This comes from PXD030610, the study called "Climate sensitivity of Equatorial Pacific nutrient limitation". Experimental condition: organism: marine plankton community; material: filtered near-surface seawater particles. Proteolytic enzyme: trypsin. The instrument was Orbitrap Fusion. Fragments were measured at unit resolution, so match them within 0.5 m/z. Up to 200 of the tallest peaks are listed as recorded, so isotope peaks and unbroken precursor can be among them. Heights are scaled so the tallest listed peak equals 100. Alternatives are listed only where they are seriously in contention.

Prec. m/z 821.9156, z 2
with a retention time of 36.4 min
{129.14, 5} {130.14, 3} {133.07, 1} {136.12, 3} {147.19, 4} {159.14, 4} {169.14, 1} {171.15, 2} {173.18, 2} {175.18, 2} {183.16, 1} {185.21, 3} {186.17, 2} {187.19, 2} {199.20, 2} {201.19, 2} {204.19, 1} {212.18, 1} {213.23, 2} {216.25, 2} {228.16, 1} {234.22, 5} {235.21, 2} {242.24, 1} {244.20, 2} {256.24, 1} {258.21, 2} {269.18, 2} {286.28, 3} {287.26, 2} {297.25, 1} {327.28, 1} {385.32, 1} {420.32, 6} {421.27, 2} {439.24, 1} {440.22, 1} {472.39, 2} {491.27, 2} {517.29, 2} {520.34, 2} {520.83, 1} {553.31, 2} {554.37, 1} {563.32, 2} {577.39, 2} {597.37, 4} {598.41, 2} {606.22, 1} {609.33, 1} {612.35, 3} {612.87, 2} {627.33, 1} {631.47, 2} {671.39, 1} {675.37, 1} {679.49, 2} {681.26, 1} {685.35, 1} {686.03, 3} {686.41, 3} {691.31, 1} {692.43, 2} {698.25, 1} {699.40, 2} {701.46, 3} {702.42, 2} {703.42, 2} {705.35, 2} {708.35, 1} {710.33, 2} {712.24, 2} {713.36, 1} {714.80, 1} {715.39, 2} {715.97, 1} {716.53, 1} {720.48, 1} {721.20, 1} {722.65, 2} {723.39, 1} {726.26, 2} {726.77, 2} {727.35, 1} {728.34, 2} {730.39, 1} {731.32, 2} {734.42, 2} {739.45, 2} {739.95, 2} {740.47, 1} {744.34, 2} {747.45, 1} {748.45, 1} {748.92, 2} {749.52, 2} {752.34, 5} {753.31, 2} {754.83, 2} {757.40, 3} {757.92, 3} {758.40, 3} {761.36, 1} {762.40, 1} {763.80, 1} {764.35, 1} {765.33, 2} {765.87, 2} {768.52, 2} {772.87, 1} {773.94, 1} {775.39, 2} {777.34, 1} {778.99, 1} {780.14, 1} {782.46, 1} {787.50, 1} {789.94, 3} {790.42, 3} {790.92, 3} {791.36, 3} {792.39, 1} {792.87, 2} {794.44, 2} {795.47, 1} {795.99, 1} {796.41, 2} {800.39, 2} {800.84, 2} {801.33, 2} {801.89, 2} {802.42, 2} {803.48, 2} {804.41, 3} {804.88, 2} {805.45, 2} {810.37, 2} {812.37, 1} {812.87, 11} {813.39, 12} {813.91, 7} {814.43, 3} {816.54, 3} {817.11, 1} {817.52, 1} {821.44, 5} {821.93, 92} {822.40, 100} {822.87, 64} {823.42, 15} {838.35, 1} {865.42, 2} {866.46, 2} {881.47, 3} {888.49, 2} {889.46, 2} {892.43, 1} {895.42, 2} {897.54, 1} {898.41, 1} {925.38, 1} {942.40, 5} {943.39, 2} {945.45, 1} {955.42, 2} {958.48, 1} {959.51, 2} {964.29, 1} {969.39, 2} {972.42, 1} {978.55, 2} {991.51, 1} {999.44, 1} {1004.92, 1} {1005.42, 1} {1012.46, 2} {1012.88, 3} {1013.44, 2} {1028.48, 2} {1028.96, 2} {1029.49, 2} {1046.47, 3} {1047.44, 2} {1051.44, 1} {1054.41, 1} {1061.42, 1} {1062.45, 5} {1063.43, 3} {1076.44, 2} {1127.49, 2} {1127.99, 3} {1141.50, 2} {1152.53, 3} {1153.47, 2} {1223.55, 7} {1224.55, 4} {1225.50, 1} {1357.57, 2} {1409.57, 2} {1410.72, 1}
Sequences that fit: {"ERPVDSGSNPLAWSK": "very high, 99%"}
Formula: C71H111N21O24
Calculated monoisotopic mass: 1641.8111 Da
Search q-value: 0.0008
Fragment assignments: 129.14: y1-18; 147.19: y1; 159.14: W immonium; 234.22: y2; 258.21: a2; 269.18: b2-17; 286.28: b2; 420.32: y3; 421.27: y3 isotope; 491.27: y4; 597.37: b5; 598.41: b5 isotope; 701.46: y6; 723.39: b7-18; 813.39: parent-18(2+); 942.40: b9; 943.39: b9 isotope; 959.51: y9; 1152.53: b11; 1153.47: b11 isotope; 1223.55: b12; 1224.55: b12 isotope